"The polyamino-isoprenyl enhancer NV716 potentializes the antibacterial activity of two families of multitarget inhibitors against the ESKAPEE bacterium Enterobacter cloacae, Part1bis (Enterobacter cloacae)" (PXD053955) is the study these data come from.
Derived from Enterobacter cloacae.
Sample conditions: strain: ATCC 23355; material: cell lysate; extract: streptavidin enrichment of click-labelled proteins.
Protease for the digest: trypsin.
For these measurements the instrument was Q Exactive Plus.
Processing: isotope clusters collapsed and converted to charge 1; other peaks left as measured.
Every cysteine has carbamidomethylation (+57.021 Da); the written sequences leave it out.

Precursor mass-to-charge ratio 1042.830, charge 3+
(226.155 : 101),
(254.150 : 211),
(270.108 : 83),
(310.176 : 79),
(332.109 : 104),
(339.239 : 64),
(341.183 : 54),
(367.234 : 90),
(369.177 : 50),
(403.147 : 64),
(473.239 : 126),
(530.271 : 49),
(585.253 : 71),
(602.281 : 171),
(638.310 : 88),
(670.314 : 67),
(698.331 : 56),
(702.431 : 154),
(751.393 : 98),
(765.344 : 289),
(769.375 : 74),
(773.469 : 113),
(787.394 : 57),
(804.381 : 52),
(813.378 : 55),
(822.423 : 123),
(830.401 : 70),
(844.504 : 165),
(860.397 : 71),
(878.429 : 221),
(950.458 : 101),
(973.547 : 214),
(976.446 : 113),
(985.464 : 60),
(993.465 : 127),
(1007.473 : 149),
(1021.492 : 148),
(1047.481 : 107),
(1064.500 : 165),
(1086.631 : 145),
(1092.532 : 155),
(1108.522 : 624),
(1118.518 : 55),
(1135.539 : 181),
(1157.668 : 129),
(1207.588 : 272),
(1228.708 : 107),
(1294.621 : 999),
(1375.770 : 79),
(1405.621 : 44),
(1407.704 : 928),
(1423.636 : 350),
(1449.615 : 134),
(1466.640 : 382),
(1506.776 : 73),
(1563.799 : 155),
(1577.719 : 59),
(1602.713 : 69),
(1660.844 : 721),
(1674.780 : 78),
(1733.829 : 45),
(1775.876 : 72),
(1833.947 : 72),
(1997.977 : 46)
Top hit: no peptide assigned
Measured neutral mass: 3125.468 Da